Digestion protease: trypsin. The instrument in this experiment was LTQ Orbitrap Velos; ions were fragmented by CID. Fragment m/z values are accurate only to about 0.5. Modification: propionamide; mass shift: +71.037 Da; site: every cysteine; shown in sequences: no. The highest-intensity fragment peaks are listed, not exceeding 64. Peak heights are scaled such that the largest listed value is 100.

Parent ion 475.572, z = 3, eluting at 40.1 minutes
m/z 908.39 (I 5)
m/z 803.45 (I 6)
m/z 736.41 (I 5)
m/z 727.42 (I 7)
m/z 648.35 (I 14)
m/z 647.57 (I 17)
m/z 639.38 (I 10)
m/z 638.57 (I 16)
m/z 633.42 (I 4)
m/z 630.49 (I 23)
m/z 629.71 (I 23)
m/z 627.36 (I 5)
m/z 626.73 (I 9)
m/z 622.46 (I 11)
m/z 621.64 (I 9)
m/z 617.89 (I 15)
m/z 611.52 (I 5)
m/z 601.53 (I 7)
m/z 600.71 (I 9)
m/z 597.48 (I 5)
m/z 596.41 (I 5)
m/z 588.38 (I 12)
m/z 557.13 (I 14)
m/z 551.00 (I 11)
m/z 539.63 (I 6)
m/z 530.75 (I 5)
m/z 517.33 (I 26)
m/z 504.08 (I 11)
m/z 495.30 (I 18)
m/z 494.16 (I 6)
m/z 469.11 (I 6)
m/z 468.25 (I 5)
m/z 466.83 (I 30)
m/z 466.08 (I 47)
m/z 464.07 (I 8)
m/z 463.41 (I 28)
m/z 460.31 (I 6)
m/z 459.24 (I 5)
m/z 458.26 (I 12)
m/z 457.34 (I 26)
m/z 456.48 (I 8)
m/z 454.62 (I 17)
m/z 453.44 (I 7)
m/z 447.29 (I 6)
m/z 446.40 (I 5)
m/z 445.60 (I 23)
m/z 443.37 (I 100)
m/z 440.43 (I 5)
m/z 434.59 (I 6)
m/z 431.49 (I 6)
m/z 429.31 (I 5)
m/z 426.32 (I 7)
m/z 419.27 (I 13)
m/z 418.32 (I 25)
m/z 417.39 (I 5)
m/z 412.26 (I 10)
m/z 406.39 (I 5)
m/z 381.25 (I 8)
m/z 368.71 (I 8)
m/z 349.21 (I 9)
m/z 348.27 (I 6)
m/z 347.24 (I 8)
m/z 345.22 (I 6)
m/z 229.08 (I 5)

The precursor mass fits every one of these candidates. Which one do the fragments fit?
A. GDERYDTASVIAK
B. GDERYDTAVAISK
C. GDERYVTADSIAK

B
Match counts for b and y ions: 12 for A, 17 for B and 7 for C.

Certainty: confident
Assigned peaks:
347.24 y3 +ISK
418.32 y4 +A
517.33 y5 +V
588.38 y6 +A
345.22 y7^2 +T
626.73 y11^2
736.41 b6
368.71 b6^2
908.39 b8 +TA
454.62 b8^2
504.08 b9^2 +V
596.41 b11^2 +AI
617.89 y11-18^2
495.30 b9-18^2